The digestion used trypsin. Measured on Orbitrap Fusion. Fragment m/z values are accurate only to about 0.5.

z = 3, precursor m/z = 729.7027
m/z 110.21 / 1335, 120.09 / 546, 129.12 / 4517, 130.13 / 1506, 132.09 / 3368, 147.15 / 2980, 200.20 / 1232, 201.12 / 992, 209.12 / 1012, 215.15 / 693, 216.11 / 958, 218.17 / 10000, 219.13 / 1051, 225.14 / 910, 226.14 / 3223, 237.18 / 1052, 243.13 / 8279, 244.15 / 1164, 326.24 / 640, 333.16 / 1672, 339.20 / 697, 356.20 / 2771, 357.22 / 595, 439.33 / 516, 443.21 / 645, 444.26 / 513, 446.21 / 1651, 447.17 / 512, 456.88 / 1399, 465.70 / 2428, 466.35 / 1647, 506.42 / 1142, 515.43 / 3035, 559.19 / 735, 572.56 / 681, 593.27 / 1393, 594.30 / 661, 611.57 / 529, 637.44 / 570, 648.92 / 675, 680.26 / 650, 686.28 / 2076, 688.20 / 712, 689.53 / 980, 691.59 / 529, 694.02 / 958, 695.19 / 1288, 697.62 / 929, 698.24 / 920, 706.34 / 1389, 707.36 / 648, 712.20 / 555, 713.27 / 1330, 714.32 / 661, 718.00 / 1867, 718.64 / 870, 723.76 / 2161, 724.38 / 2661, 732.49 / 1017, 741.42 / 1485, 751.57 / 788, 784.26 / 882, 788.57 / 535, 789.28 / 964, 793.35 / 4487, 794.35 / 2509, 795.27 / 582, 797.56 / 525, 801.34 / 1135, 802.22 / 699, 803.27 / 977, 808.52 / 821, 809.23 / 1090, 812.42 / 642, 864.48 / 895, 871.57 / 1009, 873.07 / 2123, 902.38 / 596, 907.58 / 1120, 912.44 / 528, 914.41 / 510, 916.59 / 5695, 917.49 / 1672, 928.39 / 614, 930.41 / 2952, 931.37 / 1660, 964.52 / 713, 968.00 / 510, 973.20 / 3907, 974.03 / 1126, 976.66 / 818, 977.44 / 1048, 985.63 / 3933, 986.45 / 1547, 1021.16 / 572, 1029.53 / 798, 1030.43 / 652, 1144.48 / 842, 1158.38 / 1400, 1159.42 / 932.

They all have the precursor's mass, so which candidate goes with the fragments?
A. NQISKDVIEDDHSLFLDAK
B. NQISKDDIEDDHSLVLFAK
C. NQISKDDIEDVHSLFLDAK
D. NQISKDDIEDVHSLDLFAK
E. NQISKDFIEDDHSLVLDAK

Candidate C. Matched b and y ion counts: 25 for A, 23 for B, 34 for C, 31 for D and 17 for E.

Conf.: 0.99
Labelled peaks: y1 147.15, y2 218.17, y3 333.16, y4 446.21, y5 593.27, y6 706.34, y7 793.35, y8 930.41, y9 1029.53, y9²⁺ 515.43, y10 1144.48, y11²⁺ 637.44, y12²⁺ 694.02, y13²⁺ 751.57, y15²⁺ 873.07, y16²⁺ 916.59, y17²⁺ 973.20, b2 243.13, b3 356.20, b4 443.21, b6 686.28, b7 801.34, b8 914.41, b13²⁺ 741.42, b15²⁺ 871.57, b17²⁺ 985.63, b18²⁺ 1021.16, y1-H2O 129.12, y8-H2O 912.44, y9-H2O²⁺ 506.42, b2-H2O 225.14, b2-NH3 226.14, b3-NH3 339.20, b13-H2O²⁺ 732.49, b17-H2O²⁺ 976.66, a2 215.15, y8²⁺ or b12³⁺ 465.70, parent-H2O³⁺ 723.76, imm F 120.09, b3 isotope 357.22, y4 isotope 447.17, y5 isotope 594.30, y6 isotope 707.36, y7 isotope 794.35, b7 isotope 802.22, y8 isotope 931.37, y9 isotope 1030.43